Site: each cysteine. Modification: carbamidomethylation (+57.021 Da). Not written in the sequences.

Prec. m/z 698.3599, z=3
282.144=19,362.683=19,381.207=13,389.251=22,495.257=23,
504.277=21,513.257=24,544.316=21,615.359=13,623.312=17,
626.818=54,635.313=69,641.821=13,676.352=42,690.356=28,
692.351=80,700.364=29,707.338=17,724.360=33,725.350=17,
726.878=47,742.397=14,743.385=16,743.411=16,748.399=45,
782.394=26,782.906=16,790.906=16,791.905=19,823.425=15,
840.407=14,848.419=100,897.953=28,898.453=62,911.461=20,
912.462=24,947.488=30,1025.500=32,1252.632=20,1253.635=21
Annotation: 282.144: b3-NH3, 389.251: y3, 495.257: b5-H2O, 504.277: y4, 623.312: b6-H2O, 626.818: y11^2, 635.313: y5, 676.352: y12^2, 692.351: precursor-H2O^3, 724.360: b7-H2O, 725.350: b7-NH3, 726.878: y13^2, 748.399: y6, 782.394: y14-NH3^2, 790.906: y14^2, 823.425: b8-H2O, 848.419: y15^2, 897.953: y16^2, 898.453: b9, 911.461: y7, 947.488: y17^2, 1025.500: y8, 1252.632: y11, 1253.635: y11 iso1
Rank 1: QAVVDQTVGGINYLMDKNK
Conf.: 0.99
Molecular formula: C90H149N25O30S | Calculated monoisotopic mass: 2092.0623 Da | Mass error: -2.1 ppm | Matched intensity: 74% | Backbone bonds with an ion: 14 of 18 | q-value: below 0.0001 | Precursor neutral mass: 2092.058 Da

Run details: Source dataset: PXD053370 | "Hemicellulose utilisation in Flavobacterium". The biological source of the sample is Flavobacterium sp. F52. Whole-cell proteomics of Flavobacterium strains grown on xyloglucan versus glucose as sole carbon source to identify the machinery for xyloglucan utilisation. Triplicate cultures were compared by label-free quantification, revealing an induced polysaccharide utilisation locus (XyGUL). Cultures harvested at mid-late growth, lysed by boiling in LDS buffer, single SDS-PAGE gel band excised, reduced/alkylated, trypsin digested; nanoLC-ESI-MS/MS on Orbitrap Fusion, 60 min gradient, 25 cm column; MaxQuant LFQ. The sample: material: whole cells; medium: minimal A medium with glucose. Enzymatic digestion was performed using trypsin. MS/MS acquired on Orbitrap Fusion.